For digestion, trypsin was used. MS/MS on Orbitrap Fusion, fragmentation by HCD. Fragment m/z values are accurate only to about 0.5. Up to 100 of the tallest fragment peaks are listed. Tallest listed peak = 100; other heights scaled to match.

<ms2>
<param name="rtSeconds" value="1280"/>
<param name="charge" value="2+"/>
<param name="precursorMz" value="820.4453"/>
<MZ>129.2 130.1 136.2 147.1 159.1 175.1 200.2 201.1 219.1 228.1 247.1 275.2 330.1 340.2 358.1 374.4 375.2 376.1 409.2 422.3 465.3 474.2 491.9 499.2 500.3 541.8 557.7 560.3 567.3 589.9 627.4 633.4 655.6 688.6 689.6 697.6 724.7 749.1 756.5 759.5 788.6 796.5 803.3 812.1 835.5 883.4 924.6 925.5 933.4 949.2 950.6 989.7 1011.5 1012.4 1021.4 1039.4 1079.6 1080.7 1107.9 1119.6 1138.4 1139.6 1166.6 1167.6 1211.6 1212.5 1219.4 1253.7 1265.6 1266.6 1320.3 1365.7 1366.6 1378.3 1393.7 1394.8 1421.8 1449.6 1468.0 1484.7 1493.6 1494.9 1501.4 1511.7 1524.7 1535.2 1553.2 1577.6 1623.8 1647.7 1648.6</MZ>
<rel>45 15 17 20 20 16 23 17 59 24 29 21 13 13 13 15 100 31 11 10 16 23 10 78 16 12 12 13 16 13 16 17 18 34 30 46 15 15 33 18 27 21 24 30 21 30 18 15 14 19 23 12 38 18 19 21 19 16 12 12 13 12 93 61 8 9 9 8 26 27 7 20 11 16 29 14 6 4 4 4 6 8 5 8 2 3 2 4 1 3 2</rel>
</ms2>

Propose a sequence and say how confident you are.
FVQVSEDSGRLFKK (prob. 99%)

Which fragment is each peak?
- b3, 375.2
- y10, 1166.6
- y10 M+1, 1167.6
- a2, 219.1
- y12^2, 697.6
- y1-H2O or y2-H2O^2, 129.2
- b3 M+1, 376.1
- b2, 247.1
- y12, 1393.7
- y11, 1265.6
- b4, 474.2
- y8, 950.6
- y2, 275.2
- y7, 835.5
- y1, 147.1
- b12, 1365.7
- y9, 1079.6
- y11^2, 633.4
- y9 M+1, 1080.7
- y12 M+1, 1394.8
- y8-NH3, 933.4
- b3-NH3, 358.1
- b12 M+1, 1366.6
- y3, 422.3
- b13, 1493.6

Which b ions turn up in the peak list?
b2, b3, b4, b12 and b13.

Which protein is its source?
SLIT-ROBO Rho GTPase-activating protein 2 (Srgap2, Q91Z67), residues 128 to 141.

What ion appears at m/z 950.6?
It is y8 at m/z 950.6: the last 8 residues (DSGRLFKK), charge 1+.